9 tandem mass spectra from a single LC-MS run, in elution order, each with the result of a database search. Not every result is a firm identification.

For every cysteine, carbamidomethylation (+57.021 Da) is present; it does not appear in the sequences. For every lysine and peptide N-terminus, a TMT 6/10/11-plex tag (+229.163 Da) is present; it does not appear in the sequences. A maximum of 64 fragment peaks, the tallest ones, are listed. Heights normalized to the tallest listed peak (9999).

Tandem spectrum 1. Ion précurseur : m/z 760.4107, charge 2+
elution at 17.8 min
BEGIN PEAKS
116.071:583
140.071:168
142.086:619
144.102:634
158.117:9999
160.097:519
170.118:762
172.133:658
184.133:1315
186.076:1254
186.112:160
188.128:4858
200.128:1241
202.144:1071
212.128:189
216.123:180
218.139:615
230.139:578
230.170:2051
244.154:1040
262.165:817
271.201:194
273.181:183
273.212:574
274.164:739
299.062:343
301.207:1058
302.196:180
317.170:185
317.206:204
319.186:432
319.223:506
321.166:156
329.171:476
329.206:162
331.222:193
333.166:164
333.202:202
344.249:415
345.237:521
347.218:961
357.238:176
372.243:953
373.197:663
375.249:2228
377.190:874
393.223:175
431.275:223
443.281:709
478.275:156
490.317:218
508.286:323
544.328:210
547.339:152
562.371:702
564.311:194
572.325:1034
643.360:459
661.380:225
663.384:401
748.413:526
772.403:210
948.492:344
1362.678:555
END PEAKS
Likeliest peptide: AAAEAESGGGGGK
Conf.: fairly confident
Calculated mass: 1518.8044 Da
Precursor mass error: +1.6 ppm
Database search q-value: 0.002
Species: Mus musculus
Marked peaks:
m/z 490.32: y3+
m/z 547.34: y4+
m/z 661.38: y6+
m/z 748.41: y7+
m/z 948.49: y9+
m/z 301.21: b1+
m/z 372.24: b2+
m/z 443.28: b3+
m/z 572.33: b4+
m/z 643.36: b5+
m/z 772.40: b6+
m/z 273.21: a1+
m/z 344.25: a2+
m/z 544.33: a4+
m/z 230.17: whole tag

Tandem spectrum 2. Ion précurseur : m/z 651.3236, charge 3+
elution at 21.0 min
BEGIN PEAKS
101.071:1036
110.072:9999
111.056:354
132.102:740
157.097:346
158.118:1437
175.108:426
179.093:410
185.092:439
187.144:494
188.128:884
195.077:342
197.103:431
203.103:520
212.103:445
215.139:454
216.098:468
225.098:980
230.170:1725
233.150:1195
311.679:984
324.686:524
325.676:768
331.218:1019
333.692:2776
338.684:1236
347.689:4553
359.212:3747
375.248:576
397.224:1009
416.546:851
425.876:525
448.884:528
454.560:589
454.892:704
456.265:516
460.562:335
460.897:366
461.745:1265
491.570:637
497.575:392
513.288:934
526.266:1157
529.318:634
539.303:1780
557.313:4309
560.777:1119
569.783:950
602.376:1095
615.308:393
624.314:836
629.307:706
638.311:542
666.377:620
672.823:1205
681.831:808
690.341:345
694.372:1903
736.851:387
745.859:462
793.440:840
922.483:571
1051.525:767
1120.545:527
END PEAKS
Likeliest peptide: EPTHVEESHSQQTTL
Conf.: confident
Calculated mass: 1950.9486 Da
Precursor mass error: +0.2 ppm
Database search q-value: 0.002
Species: Mus musculus
Marked peaks:
m/z 132.10: y1+
m/z 233.15: y2+
m/z 359.21: b1+
m/z 456.27: b2+
m/z 557.31: b3+
m/z 694.37: b4+
m/z 347.69: b4++
m/z 793.44: b5+
m/z 397.22: b5++
m/z 922.48: b6+
m/z 461.75: b6++
m/z 1051.53: b7+
m/z 526.27: b7++
m/z 569.78: b8++
m/z 638.31: b9++
m/z 681.83: b10++
m/z 745.86: b11++
m/z 215.14: y2-H2O+
m/z 539.30: b3-H2O+
m/z 338.68: b4-H2O++
m/z 1120.55: b8-H2O+
m/z 560.78: b8-H2O++
m/z 629.31: b9-H2O++
m/z 672.82: b10-H2O++
m/z 736.85: b11-H2O++
m/z 331.22: a1+
m/z 529.32: a3+
m/z 666.38: a4+
m/z 175.11: internal TT-CO
m/z 185.09: internal TT-H2O
m/z 197.10: internal SH-CO
m/z 203.10: internal TT
m/z 216.10: internal SQ
m/z 225.10: internal SH
m/z 101.07: imm Q
m/z 110.07: imm H
m/z 230.17: whole tag

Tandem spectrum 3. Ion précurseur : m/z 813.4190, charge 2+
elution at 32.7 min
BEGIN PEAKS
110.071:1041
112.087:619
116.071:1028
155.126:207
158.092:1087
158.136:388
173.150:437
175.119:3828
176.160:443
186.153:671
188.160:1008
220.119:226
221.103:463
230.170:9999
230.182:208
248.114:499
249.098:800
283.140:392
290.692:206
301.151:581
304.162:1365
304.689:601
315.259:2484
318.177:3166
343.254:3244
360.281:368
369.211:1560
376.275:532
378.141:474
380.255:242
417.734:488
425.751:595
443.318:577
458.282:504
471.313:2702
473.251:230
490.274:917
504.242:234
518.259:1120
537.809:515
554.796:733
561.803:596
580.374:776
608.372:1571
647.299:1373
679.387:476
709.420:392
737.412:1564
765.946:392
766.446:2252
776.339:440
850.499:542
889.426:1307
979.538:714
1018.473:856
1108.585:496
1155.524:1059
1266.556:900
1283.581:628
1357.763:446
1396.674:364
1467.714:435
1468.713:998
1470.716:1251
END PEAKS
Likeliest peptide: IQHELEEAEE[+14.0157]R
Conf.: tentative
Alternative assignments: LQHELEEAEE[+14.0157]R [tentative]
I/L variants: identical fragment masses.
Marked peaks, taking the likeliest candidate:
m/z 175.12: y1+
m/z 318.18: y2+
m/z 518.26: y4+
m/z 647.30: y5+
m/z 776.34: y6+
m/z 889.43: y7+
m/z 1018.47: y8+
m/z 1155.52: y9+
m/z 1283.58: y10+
m/z 343.25: b1+
m/z 471.31: b2+
m/z 608.37: b3+
m/z 737.41: b4+
m/z 850.50: b5+
m/z 425.75: b5++
m/z 979.54: b6+
m/z 490.27: b6++
m/z 1108.59: b7+
m/z 554.80: b7++
m/z 158.09: y1-NH3+
m/z 301.15: y2-NH3+
m/z 1266.56: y10-NH3+
m/z 315.26: a1+
m/z 443.32: a2+
m/z 580.37: a3+
m/z 709.42: a4+
m/z 110.07: imm H
m/z 112.09: imm R-NH3
m/z 230.17: whole tag

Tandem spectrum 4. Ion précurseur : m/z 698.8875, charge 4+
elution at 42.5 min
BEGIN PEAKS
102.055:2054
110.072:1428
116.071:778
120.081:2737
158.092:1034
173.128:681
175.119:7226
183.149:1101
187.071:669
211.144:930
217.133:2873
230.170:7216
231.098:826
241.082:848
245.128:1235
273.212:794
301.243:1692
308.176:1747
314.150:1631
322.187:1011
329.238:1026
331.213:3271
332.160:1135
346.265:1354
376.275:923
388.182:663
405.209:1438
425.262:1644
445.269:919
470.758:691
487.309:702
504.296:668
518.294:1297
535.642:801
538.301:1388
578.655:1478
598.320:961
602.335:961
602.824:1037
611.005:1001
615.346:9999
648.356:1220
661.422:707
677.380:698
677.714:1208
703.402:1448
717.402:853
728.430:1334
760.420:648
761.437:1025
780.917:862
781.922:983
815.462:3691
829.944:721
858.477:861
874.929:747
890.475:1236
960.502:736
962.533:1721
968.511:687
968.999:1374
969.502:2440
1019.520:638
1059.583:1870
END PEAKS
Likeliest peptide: unidentified

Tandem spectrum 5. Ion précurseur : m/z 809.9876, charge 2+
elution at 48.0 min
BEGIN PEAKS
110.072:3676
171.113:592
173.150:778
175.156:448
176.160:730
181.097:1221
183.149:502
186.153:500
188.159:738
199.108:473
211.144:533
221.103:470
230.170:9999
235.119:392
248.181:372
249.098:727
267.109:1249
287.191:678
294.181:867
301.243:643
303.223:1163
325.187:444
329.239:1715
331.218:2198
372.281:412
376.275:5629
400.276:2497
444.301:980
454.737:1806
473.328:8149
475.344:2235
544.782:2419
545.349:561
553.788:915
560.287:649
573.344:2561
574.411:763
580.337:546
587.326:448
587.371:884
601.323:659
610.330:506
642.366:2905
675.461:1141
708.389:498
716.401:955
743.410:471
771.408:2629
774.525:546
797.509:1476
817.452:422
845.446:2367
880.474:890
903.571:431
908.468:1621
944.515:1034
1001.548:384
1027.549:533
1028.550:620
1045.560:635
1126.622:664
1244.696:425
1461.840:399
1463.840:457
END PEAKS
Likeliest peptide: TLEE[+14.0157]EVTVVK
Conf.: fairly confident
Calculated mass: 1617.9595 Da
Precursor mass error: +0.7 ppm
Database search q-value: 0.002
Species: Mus musculus
Marked peaks:
m/z 376.28: y1+
m/z 475.34: y2+
m/z 574.41: y3+
m/z 675.46: y4+
m/z 774.53: y5+
m/z 903.57: y6+
m/z 331.22: b1+
m/z 444.30: b2+
m/z 573.34: b3+
m/z 716.40: b4+
m/z 845.45: b5+
m/z 944.52: b6+
m/z 1045.56: b7+
m/z 1027.55: b7-H2O+
m/z 1126.62: b8-H2O+
m/z 303.22: a1+
m/z 545.35: a3+
m/z 817.45: a5+
m/z 230.17: whole tag
m/z 1028.55: b7-H2O+ 13C

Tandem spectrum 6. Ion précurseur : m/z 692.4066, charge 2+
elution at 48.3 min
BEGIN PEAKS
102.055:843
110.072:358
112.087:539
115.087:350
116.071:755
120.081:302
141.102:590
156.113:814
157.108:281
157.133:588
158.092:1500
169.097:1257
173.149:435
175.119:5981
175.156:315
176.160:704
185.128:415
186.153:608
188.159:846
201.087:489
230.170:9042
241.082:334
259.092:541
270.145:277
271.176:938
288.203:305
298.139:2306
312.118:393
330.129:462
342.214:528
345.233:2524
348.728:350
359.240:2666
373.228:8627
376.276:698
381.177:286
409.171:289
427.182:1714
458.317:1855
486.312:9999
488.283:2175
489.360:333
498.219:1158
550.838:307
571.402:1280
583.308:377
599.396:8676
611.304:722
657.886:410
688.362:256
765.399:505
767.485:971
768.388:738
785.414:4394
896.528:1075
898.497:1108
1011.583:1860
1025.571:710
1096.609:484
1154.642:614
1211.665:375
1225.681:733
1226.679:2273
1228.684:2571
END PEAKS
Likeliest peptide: E[+14.0157]LIPAEEALR
Conf.: fairly confident
Calculated mass: 1382.7972 Da
Precursor mass error: +1.0 ppm
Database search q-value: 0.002
Species: Mus musculus
Marked peaks:
m/z 175.12: y1+
m/z 288.20: y2+
m/z 359.24: y3+
m/z 488.28: y4+
m/z 688.36: y6+
m/z 785.41: y7+
m/z 898.50: y8+
m/z 1011.58: y9+
m/z 373.23: b1+
m/z 486.31: b2+
m/z 599.40: b3+
m/z 767.49: b5+
m/z 896.53: b6+
m/z 1025.57: b7+
m/z 1096.61: b8+
m/z 157.11: y1-H2O+
m/z 158.09: y1-NH3+
m/z 271.18: y2-NH3+
m/z 342.21: y3-NH3+
m/z 768.39: y7-NH3+
m/z 345.23: a1+
m/z 458.32: a2+
m/z 571.40: a3+
m/z 141.10: internal PA-CO
m/z 157.13: internal AL-CO
m/z 169.10: internal PA
m/z 185.13: internal AL
m/z 201.09: internal AE
m/z 241.08: internal EE-H2O
m/z 259.09: internal EE
m/z 298.14: internal PAE
m/z 312.12: internal AEE-H2O
m/z 330.13: internal AEE
m/z 427.18: internal PAEE
m/z 498.22: internal PAEEA
m/z 611.30: internal PAEEAL
m/z 102.06: imm E
m/z 112.09: imm R-NH3
m/z 230.17: whole tag

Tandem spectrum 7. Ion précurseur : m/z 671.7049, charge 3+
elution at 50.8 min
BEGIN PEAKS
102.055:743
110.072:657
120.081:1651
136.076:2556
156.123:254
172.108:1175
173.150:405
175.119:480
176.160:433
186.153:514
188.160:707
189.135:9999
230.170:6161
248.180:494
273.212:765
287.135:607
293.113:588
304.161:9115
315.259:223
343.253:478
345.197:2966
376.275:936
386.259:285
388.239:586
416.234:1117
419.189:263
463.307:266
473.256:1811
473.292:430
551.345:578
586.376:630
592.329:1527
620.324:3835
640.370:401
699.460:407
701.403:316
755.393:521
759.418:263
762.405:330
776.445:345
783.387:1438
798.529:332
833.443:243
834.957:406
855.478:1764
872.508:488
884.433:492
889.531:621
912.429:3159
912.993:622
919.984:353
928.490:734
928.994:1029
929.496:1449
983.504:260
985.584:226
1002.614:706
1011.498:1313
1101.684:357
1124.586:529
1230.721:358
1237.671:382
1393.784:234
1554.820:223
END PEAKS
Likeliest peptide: DAGFYEVILKDDR[+14.0157]
Conf.: fairly confident
Calculated mass: 2012.0984 Da
Precursor mass error: -2.8 ppm
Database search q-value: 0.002
Species: Mus musculus
Marked peaks:
m/z 189.14: y1+
m/z 304.16: y2+
m/z 419.19: y3+
m/z 776.45: y4+
m/z 889.53: y5+
m/z 1002.61: y6+
m/z 1101.68: y7+
m/z 551.35: y7++
m/z 1230.72: y8+
m/z 1393.78: y9+
m/z 834.96: y12++
m/z 345.20: b1+
m/z 416.23: b2+
m/z 473.26: b3+
m/z 620.32: b4+
m/z 783.39: b5+
m/z 912.43: b6+
m/z 1011.50: b7+
m/z 1124.59: b8+
m/z 1237.67: b9+
m/z 855.48: b11++
m/z 912.99: b12++
m/z 172.11: y1-NH3+
m/z 287.14: y2-NH3+
m/z 759.42: y4-NH3+
m/z 872.51: y5-NH3+
m/z 985.58: y6-NH3+
m/z 388.24: a2+
m/z 592.33: a4+
m/z 755.39: a5+
m/z 884.43: a6+
m/z 983.50: a7+
m/z 293.11: internal YE
m/z 473.29: internal KD
m/z 586.38: internal LKD
m/z 699.46: internal ILKD
m/z 701.40: internal LKDD
m/z 102.06: imm E
m/z 120.08: imm F
m/z 136.08: imm Y
m/z 230.17: whole tag

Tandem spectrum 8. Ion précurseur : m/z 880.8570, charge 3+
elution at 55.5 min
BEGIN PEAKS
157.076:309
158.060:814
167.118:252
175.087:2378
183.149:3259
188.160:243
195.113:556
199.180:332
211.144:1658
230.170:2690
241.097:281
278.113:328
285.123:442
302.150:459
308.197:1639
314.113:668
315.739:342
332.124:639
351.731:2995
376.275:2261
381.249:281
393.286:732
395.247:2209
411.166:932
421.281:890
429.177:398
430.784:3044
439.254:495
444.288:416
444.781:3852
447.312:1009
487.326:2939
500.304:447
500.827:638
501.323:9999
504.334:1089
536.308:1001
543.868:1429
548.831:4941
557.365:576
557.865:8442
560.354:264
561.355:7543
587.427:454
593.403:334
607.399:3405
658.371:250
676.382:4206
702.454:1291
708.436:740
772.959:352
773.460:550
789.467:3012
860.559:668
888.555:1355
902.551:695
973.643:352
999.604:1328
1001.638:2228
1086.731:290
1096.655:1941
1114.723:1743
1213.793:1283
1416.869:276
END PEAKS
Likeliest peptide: KDSVLLVW[+15.9949]EPPIIDGGAK
Conf.: fairly confident
Calculated mass: 2639.5507 Da
Precursor mass error: -0.6 ppm
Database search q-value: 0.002
Species: Mus musculus
Marked peaks:
m/z 376.28: y1+
m/z 447.31: y2+
m/z 504.33: y3+
m/z 561.36: y4+
m/z 676.38: y5+
m/z 789.47: y6+
m/z 902.55: y7+
m/z 999.60: y8+
m/z 500.30: y8++
m/z 1096.66: y9+
m/z 548.83: y9++
m/z 587.43: b1+
m/z 702.45: b2+
m/z 351.73: b2++
m/z 395.25: b3++
m/z 888.56: b4+
m/z 444.78: b4++
m/z 1001.64: b5+
m/z 501.32: b5++
m/z 1114.72: b6+
m/z 557.87: b6++
m/z 1213.79: b7+
m/z 607.40: b7++
m/z 708.44: b8++
m/z 772.96: b9++
m/z 658.37: y5-H2O+
m/z 860.56: a4+
m/z 973.64: a5+
m/z 1086.73: a6+
m/z 167.12: internal PP-CO
m/z 183.15: internal PI-CO
m/z 195.11: internal PP
m/z 211.14: internal PI
m/z 302.15: internal VW[+15.9949]
m/z 308.20: internal PPI
m/z 314.11: internal W[+15.9949]E-H2O
m/z 332.12: internal W[+15.9949]E
m/z 411.17: internal W[+15.9949]EP-H2O
m/z 421.28: internal PPII
m/z 429.18: internal W[+15.9949]EP
m/z 439.25: internal PIID
m/z 536.31: internal PPIID
m/z 230.17: whole tag
m/z 773.46: b9++ 13C

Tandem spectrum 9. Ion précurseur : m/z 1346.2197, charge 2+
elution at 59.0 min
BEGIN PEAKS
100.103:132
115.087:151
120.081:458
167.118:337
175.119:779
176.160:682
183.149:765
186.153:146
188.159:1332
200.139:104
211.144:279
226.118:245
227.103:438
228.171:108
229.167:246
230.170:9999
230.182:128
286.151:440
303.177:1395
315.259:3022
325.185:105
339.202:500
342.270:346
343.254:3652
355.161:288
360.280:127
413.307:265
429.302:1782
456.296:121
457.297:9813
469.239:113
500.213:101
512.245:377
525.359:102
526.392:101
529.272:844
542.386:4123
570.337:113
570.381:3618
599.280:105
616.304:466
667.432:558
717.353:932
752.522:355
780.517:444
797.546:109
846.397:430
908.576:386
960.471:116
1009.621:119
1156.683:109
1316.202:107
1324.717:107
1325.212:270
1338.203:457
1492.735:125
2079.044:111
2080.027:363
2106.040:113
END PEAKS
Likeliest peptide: INLPIQTFSALN[+0.9840]FRETSPEQR
Conf.: leaning
Alternative assignments: INLPIQTFSALNFRETSPEQR as its M+1 isotope [doubtful]
Deamidation and a 13C precursor both add about 1 Da.
Species: Mus musculus
Marked peaks, taking the likeliest candidate:
m/z 175.12: y1+
m/z 303.18: y2+
m/z 529.27: y4+
m/z 616.30: y5+
m/z 717.35: y6+
m/z 846.40: y7+
m/z 343.25: b1+
m/z 457.30: b2+
m/z 570.38: b3+
m/z 667.43: b4+
m/z 780.52: b5+
m/z 908.58: b6+
m/z 1009.62: b7+
m/z 1156.68: b8+
m/z 286.15: y2-NH3+
m/z 512.25: y4-NH3+
m/z 599.28: y5-NH3+
m/z 315.26: a1+
m/z 429.30: a2+
m/z 542.39: a3+
m/z 752.52: a5+
m/z 183.15: internal LP-CO
m/z 211.14: internal LP
m/z 227.10: internal PE
m/z 325.19: internal NLP
m/z 339.20: internal PIQ
m/z 355.16: internal PEQ
m/z 120.08: imm F
m/z 230.17: whole tag

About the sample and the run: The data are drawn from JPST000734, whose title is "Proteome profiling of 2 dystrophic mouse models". Material from Mus musculus was analysed. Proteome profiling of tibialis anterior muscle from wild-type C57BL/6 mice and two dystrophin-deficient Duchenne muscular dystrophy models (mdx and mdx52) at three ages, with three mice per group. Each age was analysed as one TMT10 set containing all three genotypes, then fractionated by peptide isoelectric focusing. Recorded for this sample: strain: C57BL/6 background; material: tibialis anterior muscle; health: mixed: healthy and Duchenne muscular dystrophy models; multiplexed genotypes: wild type, mdx, mdx52 (3 mice each); fraction: IEF fraction 51. The protease used was trypsin. Acquisition details: instrument Q Exactive, fragmentation HCD.